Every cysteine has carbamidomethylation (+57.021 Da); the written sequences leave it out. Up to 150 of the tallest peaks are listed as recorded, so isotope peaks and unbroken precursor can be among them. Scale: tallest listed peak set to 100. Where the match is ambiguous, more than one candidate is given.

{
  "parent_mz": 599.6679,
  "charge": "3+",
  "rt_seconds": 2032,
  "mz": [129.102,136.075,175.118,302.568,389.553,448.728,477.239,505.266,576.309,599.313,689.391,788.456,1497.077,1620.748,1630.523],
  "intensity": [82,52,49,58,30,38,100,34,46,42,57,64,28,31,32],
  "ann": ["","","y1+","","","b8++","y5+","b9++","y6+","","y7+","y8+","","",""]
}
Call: IDKSSVHEIVLVGGSTR
Match probability: 90%
Other possibilities: -
Chemical formula: C77H133N23O26
Monoisotopic mass: 1795.9792 Da
Bonds covered: 6 of 16
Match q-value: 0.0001
Measured neutral mass: 1795.982 Da

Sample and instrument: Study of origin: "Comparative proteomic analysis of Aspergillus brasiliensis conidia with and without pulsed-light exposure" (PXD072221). The sample originates from Aspergillus brasiliensis CBS 101740. The sample: strain: CBS 101740; material: conidia; treatment: untreated control; dose: 0 J/cm2. Digestion enzyme: trypsin. Spectra were acquired on Q Exactive HF.